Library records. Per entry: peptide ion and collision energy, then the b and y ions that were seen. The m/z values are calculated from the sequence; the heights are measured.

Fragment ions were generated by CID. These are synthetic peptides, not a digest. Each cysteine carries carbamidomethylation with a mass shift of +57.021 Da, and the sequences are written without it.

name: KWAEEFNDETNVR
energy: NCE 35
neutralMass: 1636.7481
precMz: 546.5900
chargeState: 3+
mz: [175.119,194.619,245.143,258.134,274.187,309.664,315.182,322.656,367.177,386.219,388.230,396.190,424.199,453.211,489.278,497.733,515.261,562.254,575.246,618.321,625.770,626.776,644.304,662.294,682.791,732.326,733.348,755.334,791.372,847.390,905.415,994.459,1020.442]
intensity: [6,2,6,3,8,4,5,3,12,10,27,10,24,35,100,36,19,6,43,38,16,11,34,10,32,38,38,6,21,8,10,1,4]
ion: ["y1","y3^2+","y4^2+","b4^2+","y2","y5^2+","b2","b5^2+","y6^2+","b3","y3","b6^2+","y7^2+","b7^2+","y4","y8^2+","b4","y9^2+","b9^2+","y5","b10^2+","y10^2+","b5","y11^2+","b11^2+","b12^2+","y6","y12^2+","b6","y7","b7","y8","b8"]

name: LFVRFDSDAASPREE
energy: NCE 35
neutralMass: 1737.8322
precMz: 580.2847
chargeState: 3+
mz: [261.160,265.632,309.148,344.667,360.228,380.185,389.716,433.204,437.699,481.215,490.745,516.329,526.264,530.257,538.728,561.783,605.299,612.262,617.289,663.398,688.326,690.313,731.875,739.847,759.363,778.425,796.397,813.381,865.457,980.484,1051.521,1122.558]
intensity: [5,6,10,5,2,2,2,2,2,5,18,4,53,57,6,100,43,2,55,3,25,5,5,21,3,4,6,8,3,6,6,4]
ion: ["b2","y4^2+","y5^2+","y6^2+","b3","y7^2+","b6^2+","y3","y8^2+","y9^2+","b8^2+","b4","b9^2+","y4","y10^2+","b10^2+","b11^2+","y11^2+","y5","b5","y6","y12^2+","b13^2+","y13^2+","y7","b6","b14^2+","y14^2+","b7","b8","b9","b10"]

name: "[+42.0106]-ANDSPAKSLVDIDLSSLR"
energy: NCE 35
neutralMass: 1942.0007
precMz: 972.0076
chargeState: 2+
mz: [343.125,375.235,430.157,462.267,463.733,509.282,527.210,565.824,575.351,598.247,609.340,627.322,673.388,684.836,690.378,708.906,726.342,741.378,757.433,784.894,800.949,803.462,813.374,828.410,858.462,884.952,915.484,918.489,926.458,1017.557,1025.526,1130.642,1140.553,1217.674,1253.637,1345.769,1368.664,1416.806,1481.748,1513.858,1600.891,1768.896]
intensity: [4,4,9,9,2,5,3,2,72,5,2,1,16,2,29,5,2,2,35,1,72,76,7,1,16,36,10,52,7,36,5,34,40,100,3,17,30,8,1,27,2,2]
ion: ["b3","y3","b4","y4","b9^2+","y9^2+","b5","y10^2+","y5","b6","y11^2+","b12^2+","y12^2+","b13^2+","y6","y13^2+","b7","b14^2+","y14^2+","b15^2+","y15^2+","y7","b8","b16^2+","y16^2+","b17^2+","y17^2+","y8","b9","y9","b10","y10","b11","y11","b12","y12","b13","y13","b14","y14","y15","b17"]

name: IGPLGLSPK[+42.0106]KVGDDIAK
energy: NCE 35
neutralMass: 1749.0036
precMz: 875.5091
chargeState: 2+
mz: [268.166,331.234,381.250,438.271,446.261,453.276,508.293,517.324,551.355,556.819,561.288,600.335,618.309,638.387,652.882,656.877,685.388,710.396,717.378,735.440,741.930,766.938,790.456,802.456,818.967,845.473,905.545,1015.578,1033.641,1112.631,1132.709,1189.730,1199.663,1304.757,1312.747,1369.769,1419.784,1482.853,1532.868,1603.905]
intensity: [2,10,4,12,21,1,2,1,16,4,3,4,24,10,2,2,13,21,20,2,2,4,72,6,23,14,8,7,8,100,14,3,77,33,17,26,24,3,17,7]
ion: ["b3","y3","b4","b5","y4","b9^2+","y9^2+","b10^2+","b6","y10^2+","y5","y11^2+","y6","b7","b13^2+","y12^2+","y13^2+","b14^2+","y7","b8","y14^2+","b15^2+","y15^2+","b16^2+","y16^2+","y8","b9","y9","b10","y10","b11","b12","y11","b13","y12","y13","b14","y14","b15","b16"]

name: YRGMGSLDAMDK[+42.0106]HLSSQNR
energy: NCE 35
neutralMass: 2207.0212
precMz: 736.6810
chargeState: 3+
mz: [289.162,320.172,326.647,352.688,377.193,383.189,417.220,421.217,440.703,476.221,504.252,506.270,508.234,541.742,563.784,565.255,591.284,599.255,629.304,652.287,664.822,684.308,704.369,722.336,752.837,765.371,778.878,809.379,822.394,841.427,850.905,852.895,880.398,896.411,916.425,944.936,951.435,960.441,1011.533,1017.462,1022.986,1082.476,1126.560,1197.503,1257.600,1367.608]
intensity: [3,3,2,1,2,2,7,20,2,3,22,56,3,3,8,2,95,3,10,7,69,8,100,9,25,7,2,54,4,38,4,14,60,8,13,12,16,8,8,15,3,9,7,44,2,20]
ion: ["y2","b2","b6^2+","y6^2+","b3","b7^2+","y3","y7^2+","b8^2+","b9^2+","y4","y8^2+","b4","b10^2+","y9^2+","b5","y5","b11^2+","y10^2+","b6","y11^2+","b12^2+","y6","y12^2+","b13^2+","b7","y13^2+","b14^2+","y14^2+","y7","y15^2+","b15^2+","b8","b16^2+","y16^2+","y17^2+","b9","b17^2+","y8","b18^2+","y18^2+","b10","y9","b11","y10","b12"]

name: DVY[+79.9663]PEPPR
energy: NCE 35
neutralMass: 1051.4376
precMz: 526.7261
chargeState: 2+
mz: [175.119,215.103,272.172,298.164,369.224,419.678,458.132,469.213,498.267,595.320,684.228,838.349,878.333]
intensity: [7,7,1,4,16,25,72,10,7,100,9,31,3]
ion: ["y1","b2","y2","y5^2+","y3","y6^2+","b3","y7^2+","y4","y5","b5","y6","b7"]

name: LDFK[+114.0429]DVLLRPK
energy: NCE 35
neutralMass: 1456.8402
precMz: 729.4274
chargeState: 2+
mz: [244.166,376.187,400.267,513.351,529.798,541.838,607.848,615.372,618.325,626.435,656.375,672.885,832.420,840.530,945.504,1058.588,1082.668,1214.689,1311.742]
intensity: [7,2,18,18,2,8,5,100,6,21,3,20,7,25,7,12,4,20,3]
ion: ["y2","b3","y3","y4","b8^2+","y8^2+","b9^2+","y9^2+","b4","y5","b10^2+","y10^2+","b6","y7","b7","b8","y8","b9","b10"]

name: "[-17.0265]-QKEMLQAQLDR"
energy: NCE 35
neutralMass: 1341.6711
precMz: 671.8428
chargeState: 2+
mz: [240.134,290.146,369.177,371.184,403.230,406.702,422.238,500.217,531.289,552.279,584.787,602.326,613.301,730.384,741.360,812.397,843.468,940.456,974.509,1053.540,1103.551,1168.567]
intensity: [10,9,11,3,20,1,2,17,37,2,2,100,23,99,15,11,59,8,28,5,17,18]
ion: ["b2","y2","b3","b6^2+","y3","b7^2+","y7^2+","b4","y4","y9^2+","b10^2+","y5","b5","y6","b6","b7","y7","b8","y8","b9","y9","b10"]

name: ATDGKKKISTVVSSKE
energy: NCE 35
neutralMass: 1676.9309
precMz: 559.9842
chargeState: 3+
mz: [173.092,276.155,288.119,301.169,345.140,363.187,365.216,375.206,418.722,421.758,450.219,465.274,473.235,475.264,515.798,539.311,549.288,565.332,601.330,603.359,614.867,648.356,658.383,667.406,695.917,701.899,729.425,749.404,753.430,765.946,803.954,836.436,842.509,929.541,949.520,1077.615,1129.658,1228.726]
intensity: [3,6,3,1,3,4,10,1,2,29,21,13,7,4,39,34,64,5,9,12,29,20,34,6,31,78,6,12,39,100,2,19,8,3,6,2,2,2]
ion: ["b2","y2","b3","b6^2+","b4","y3","b7^2+","y7^2+","y8^2+","b8^2+","y4","b9^2+","b5","y9^2+","b10^2+","y10^2+","y5","b11^2+","b6","y11^2+","b12^2+","y6","b13^2+","y12^2+","y13^2+","b14^2+","b7","y7","y14^2+","b15^2+","y15^2+","y8","b8","b9","y9","y10","b11","b12"]